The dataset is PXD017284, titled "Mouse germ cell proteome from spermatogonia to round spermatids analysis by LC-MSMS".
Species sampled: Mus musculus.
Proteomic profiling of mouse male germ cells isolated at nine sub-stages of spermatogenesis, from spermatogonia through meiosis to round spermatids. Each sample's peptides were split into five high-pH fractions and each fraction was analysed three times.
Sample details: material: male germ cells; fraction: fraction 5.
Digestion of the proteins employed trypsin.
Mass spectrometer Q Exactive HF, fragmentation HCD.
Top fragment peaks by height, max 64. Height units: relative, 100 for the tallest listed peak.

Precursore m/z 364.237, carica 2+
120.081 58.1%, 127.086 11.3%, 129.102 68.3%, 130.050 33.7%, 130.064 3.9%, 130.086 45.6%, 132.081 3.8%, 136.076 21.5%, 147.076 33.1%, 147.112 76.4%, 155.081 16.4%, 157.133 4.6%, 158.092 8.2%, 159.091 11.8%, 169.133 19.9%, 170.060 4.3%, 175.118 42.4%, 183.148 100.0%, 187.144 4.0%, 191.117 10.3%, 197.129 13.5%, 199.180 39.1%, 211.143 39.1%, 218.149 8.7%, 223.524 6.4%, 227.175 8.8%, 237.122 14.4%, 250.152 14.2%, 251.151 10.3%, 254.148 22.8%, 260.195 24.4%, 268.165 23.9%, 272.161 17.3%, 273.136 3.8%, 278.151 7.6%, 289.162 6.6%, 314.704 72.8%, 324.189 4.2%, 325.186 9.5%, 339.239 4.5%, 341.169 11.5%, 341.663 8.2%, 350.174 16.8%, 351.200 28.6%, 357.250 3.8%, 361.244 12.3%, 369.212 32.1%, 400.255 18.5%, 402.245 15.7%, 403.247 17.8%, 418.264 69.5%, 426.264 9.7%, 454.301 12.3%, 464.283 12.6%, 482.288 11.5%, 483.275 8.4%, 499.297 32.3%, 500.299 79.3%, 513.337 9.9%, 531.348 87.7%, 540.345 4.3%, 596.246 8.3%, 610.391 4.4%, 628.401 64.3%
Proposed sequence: VPLGTLK
How sure: almost certain
Molecular formula: C34H62N8O9
Calculated monoisotopic mass: 726.4640 Da
Share of listed intensity explained: 45%
Cleavages seen: 6 of 6
Observed mass: 726.459 Da
Order not fixed by the main ion series: none
Marked peaks:
- y5+, 531.348
- y1+, 147.112
- y6++, 314.704
- y4+, 418.264
- y1-H2O+, 129.102
- y6+, 628.401
- y1-NH3+, 130.086
- PLGT internal, 369.212
- y2+, 260.195
- PLG internal, 268.165
- LGT-H2O internal, 254.148
- a2+, 169.133
- y4-H2O+, 400.255
- LGT internal, 272.161
- b2+, 197.129
- y3+, 361.244
- y5-H2O+, 513.337
- y6-H2O+, 610.391